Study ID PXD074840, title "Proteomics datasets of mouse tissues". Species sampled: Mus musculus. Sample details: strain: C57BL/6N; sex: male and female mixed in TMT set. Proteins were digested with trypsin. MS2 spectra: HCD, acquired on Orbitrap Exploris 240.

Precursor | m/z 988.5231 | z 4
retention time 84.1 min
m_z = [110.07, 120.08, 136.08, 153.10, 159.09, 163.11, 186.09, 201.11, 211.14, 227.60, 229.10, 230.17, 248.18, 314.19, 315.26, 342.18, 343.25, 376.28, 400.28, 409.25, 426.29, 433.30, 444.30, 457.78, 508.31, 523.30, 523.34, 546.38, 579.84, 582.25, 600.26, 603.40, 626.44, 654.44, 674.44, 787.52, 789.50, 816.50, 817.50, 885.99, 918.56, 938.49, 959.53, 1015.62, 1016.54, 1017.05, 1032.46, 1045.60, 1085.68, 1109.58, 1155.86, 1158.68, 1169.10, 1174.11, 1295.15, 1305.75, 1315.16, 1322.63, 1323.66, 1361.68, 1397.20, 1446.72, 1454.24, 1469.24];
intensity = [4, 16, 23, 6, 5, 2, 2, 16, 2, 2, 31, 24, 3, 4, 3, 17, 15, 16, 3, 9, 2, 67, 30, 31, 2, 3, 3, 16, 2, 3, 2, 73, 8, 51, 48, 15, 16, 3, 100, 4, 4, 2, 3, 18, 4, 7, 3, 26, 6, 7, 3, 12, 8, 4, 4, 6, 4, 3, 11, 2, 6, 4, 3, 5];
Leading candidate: [TMT6plex]-LTPLYPMLFGGGQEWNFRPGTENTPMIAGLGK[TMT6plex]
P(correct): 99%
Modifications: a TMT 6/10/11-plex tag on the N-terminus and a TMT 6/10/11-plex tag on K32 | Formula: C176[13C]8H282N42[15N]2O48S2 | Calculated monoisotopic mass: 3950.0629 Da | Matched intensity: 87% | Bond coverage: 22 of 31 | Protein: Selenocysteine lyase (Scly, A0A0R4J069) | Protein positions: 264-295
Interpreted peaks:
| m/z | ion |
|---|---|
| 376.28 | y1 |
| 433.30 | y2 |
| 546.38 | y3 |
| 603.40 | y4 |
| 674.44 | y5 |
| 787.52 | y6 |
| 918.56 | y7 |
| 1015.62 | y8 |
| 508.31 | y8^2 |
| 885.99 | y15^2 |
| 959.53 | y16^2 |
| 1016.54 | y17^2 |
| 1109.58 | y18^2 |
| 1174.11 | y19^2 |
| 1295.15 | y22^2 |
| 1323.66 | y23^2 |
| 1397.20 | y24^2 |
| 343.25 | b1 |
| 444.30 | b2 |
| 654.44 | b4 |
| 817.50 | b5 |
| 1045.60 | b7 |
| 1158.68 | b8 |
| 1305.75 | b9 |
| 1169.10 | b18^2 |
| 1315.16 | y23-17^2 |
| 426.29 | b2-18 |
| 523.34 | b3-18 |
| 315.26 | a1 |
| 626.44 | a4 |
| 789.50 | a5 |
| 186.09 | int(GQ) |
| 201.11 | int(PM-28) |
| 211.14 | int(PL) |
| 229.10 | int(PM) |
| 342.18 | int(PML) |
| 600.26 | int(PGTENT) |
| 120.08 | F immonium |
| 136.08 | Y immonium |
| 159.09 | W immonium |
| 230.17 | intact tag |
| 1017.05 | y17^2 isotope |